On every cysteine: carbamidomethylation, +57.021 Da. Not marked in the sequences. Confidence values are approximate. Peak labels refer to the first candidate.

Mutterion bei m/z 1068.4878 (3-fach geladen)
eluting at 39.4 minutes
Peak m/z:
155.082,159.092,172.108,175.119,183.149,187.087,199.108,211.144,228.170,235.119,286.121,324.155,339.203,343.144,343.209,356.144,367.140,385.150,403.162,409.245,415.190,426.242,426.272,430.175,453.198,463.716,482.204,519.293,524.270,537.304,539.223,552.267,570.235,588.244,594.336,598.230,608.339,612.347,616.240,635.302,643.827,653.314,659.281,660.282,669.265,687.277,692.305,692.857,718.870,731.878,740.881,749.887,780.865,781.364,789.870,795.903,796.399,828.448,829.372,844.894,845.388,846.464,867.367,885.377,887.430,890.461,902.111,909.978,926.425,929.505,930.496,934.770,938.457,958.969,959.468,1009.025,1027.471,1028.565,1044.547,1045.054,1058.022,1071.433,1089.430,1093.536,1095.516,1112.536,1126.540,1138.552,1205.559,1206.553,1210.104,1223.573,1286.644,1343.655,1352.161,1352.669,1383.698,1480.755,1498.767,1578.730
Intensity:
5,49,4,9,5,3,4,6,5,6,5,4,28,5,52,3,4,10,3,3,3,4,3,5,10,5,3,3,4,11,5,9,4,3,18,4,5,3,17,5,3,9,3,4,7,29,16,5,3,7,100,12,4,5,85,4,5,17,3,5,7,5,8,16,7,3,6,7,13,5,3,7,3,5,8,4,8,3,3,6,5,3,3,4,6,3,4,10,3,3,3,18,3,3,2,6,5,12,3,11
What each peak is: y1 +R at 175.119, y3 +PA at 343.209, y3 2+ at 172.108, y7 at 829.372, y7 2+ at 415.190, y8 +P at 926.425, y8 2+ at 463.716, y9 +T at 1027.471, y10 +V at 1126.540, y14 at 1578.730, y14 2+ at 789.870, y17 2+ +PLQ at 958.969, y19 2+ +PT at 1058.022, y20 2+ +A at 1093.536, b3 +ESW at 403.162, b11 at 1089.430, y4-H3PO4 at 426.242, y6-H3PO4 at 594.336, y8-H3PO4 at 828.448, y10-H3PO4 at 1028.565, y12-H3PO4 at 1286.644, y12-H3PO4 2+ at 643.827, y13-H3PO4 at 1383.698, y14-H3PO4 at 1480.755, y14-H3PO4 2+ at 740.881, y14-H2O 2+ at 780.865, y15-H2O 2+ at 844.894, y15-NH3 2+ at 845.388, y17-H3PO4 2+ at 909.978, y19-H3PO4 2+ at 1009.025, y20-H3PO4 2+ at 1044.547, y27-H3PO4 2+ at 1352.161, b3-H2O at 385.150, b4-H2O at 482.204, b5-H2O at 539.223, internal-PG at 155.082, internal-PL-CO at 183.149, internal-PT at 199.108, internal-PL at 211.144, internal-PH at 235.119, internal-PGM at 286.121, internal-PPE at 324.155, internal-PLQ at 339.203, internal-PGMG at 343.144, internal-PEE at 356.144, internal-PTPL at 409.245, internal-PGMGS at 430.175, internal-PPEE at 453.198, internal-PTPLQ at 537.304, internal-PPEEV at 552.267, internal-PPEEVT at 653.314, immonium W at 159.092, y14-H2O 2+ 13C at 781.364, y17 2+ 13C at 959.468, y20-H3PO4 2+ 13C at 1045.054, y27-H3PO4 2+ 13C at 1352.669
Best hit: ESWPGMGSGEAPTPLQPPEEVTPHPAT(ph)PAR - 0.98
Modified residues: phosphorylation on T27 | Calculated monoisotopic mass: 3202.4431 Da | Mass error: -0.5 ppm | Explained intensity: 69% | Protein match: Kinesin-like protein KIF1C (KIF1C, O43896)

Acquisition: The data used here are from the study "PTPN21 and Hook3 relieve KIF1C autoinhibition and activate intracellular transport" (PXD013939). Organism(s): Homo sapiens. Sample conditions: material: purified recombinant KIF1C-GFP; treatment: none (KIF1C alone); salt: 500 mM NaCl. Cleaved with trypsin. Measurements were performed with Orbitrap Fusion as the instrument.